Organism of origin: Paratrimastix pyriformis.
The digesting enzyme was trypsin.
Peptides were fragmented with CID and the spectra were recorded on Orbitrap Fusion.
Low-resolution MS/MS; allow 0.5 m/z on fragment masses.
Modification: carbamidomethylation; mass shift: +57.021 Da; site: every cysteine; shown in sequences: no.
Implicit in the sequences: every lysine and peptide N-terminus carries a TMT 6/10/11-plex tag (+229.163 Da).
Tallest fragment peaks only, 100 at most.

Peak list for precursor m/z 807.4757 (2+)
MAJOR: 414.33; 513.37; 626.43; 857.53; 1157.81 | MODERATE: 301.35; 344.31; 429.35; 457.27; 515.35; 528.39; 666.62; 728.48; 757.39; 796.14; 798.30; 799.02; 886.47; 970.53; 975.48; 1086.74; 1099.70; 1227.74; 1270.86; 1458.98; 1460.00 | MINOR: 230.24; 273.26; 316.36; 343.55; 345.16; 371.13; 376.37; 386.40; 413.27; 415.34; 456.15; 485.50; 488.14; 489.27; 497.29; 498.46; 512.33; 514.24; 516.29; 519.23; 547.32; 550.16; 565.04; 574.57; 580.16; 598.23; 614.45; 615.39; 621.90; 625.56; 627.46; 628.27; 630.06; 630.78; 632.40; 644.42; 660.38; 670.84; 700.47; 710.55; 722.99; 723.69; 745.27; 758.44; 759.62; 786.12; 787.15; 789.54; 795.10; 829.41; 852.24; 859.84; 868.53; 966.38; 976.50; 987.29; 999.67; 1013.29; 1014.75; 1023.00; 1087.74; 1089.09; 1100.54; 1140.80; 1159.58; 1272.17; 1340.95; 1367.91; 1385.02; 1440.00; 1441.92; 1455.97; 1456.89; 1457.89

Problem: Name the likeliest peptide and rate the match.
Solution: {"NIASLEIEQIVR": "high, 99%"}

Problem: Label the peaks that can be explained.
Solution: 626.43 [y5-H2O] | 1157.81 [y10] | 857.53 [b6] | 457.27 [b2] | 1086.74 [y9] | 757.39 [y6] | 515.35 [y4] | 1099.70 [b8] | 344.31 [b1] | 528.39 [b3] | 1270.86 [y11] | 429.35 [a2] | 970.53 [b7] | 798.30 [parent-H2O++] | 728.48 [b5] | 886.47 [y7] | 1227.74 [b9] | 644.42 [y5] | 1340.95 [b10] | 999.67 [y8] | 615.39 [b4] | 1440.00 [b11] | 598.23 [b4-NH3] | 316.36 [a1] | 497.29 [y4-H2O] | 710.55 [b5-H2O] | 700.47 [a5] | 1087.74 [y9 M+1] | 758.44 [y6 M+1] | 516.29 [y4 M+1] | 1100.54 [b8 M+1] | 868.53 [y7-H2O]

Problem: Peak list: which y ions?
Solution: y4, y5, y6, y7, y8, y9, y10 and y11.

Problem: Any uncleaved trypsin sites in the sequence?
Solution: None were missed.

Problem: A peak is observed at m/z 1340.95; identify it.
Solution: It is b10 at m/z 1340.95: the first 10 residues (NIASLEIEQI), charge 1+.

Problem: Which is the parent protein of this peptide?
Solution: Vacuolar protein 14 C-terminal Fig4-binding domain-containing protein (PAPYR_10180, A0ABQ8UDT2), residues 24 to 35.